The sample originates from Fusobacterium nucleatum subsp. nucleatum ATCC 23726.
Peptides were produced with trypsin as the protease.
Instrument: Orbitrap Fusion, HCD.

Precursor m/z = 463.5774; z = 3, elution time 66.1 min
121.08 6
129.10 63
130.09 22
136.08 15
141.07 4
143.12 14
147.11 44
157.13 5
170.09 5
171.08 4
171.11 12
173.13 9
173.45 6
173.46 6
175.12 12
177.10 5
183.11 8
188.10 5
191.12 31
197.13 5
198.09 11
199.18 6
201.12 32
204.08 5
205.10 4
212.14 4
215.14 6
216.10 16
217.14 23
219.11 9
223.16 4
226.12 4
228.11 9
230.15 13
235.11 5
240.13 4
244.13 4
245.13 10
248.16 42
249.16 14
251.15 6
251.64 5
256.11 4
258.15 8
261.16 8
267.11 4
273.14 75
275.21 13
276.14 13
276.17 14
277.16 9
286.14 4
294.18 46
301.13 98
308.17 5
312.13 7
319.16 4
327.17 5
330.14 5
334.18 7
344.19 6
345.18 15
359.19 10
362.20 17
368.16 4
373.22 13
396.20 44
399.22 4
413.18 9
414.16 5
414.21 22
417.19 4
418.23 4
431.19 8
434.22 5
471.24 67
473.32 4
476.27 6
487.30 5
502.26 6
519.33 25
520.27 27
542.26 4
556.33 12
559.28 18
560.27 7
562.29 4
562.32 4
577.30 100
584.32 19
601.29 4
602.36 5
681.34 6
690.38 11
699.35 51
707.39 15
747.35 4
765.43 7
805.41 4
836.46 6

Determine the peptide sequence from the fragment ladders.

The uncharged mass of the precursor at m/z 463.5774 (3+) is 1387.710 Da.

y series read C-terminus first; origin at water plus a proton (19.018):
y1 147.11: +128.09 = K
y2 248.16: +101.05 = T
y3 362.20: +114.04 = N
y5 520.27: +158.07 = a gap, perhaps A + S, or G + T
y6 577.30: +57.03 = G
y7 690.38: +113.08 = L/I
y8 805.41: +115.03 = D
Last y -> MH+ (whole peptide): 583.31 = an unresolved gap

b ions in order from the N-terminus, measured from a proton (1.007):
b2 301.13: +300.12 = a gap, perhaps H + Y, or N + W
b3 414.21: +113.08 = L/I
b4 471.24: +57.03 = G
b5 584.32: +113.08 = L/I
b6 699.35: +115.03 = D

Result: [300.12]LGLDLG[158.07]NTK, incomplete where a mass is shown. Mass does not tell L from I, so L stands for either.

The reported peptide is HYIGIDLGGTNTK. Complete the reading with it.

300.12: HY, 300.122 by calculation
158.07: GT, 158.069 by calculation
Peptide mass: 1387.710 Da (calculated).

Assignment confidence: 99%
Ions assigned: [(129.10, "y1-H2O"), (130.09, "y1-NH3"), (136.08, "imm Y"), (143.12, "internal-IG-CO"), (147.11, "y1"), (171.11, "internal-IG"), (188.10, "internal-TN-CO"), (198.09, "internal-TN-H2O"), (216.10, "internal-TN"), (230.15, "y2-H2O"), (248.16, "y2"), (249.16, "internal-YI-CO"), (251.64, "y5-H2O 2+"), (273.14, "a2"), (277.16, "internal-YI"), (286.14, "internal-GID"), (301.13, "b2"), (330.14, "internal-GGTN"), (334.18, "internal-YIG"), (344.19, "y3-H2O"), (345.18, "y3-NH3"), (362.20, "y3"), (396.20, "b3-H2O"), (399.22, "internal-IGID"), (414.21, "b3"), (471.24, "b4"), (502.26, "y5-H2O"), (520.27, "y5"), (556.33, "a5"), (559.28, "y6-H2O"), (560.27, "y6-NH3"), (562.29, "b11-H2O 2+"), (577.30, "y6"), (584.32, "b5"), (681.34, "b6-H2O"), (690.38, "y7"), (699.35, "b6"), (805.41, "y8")]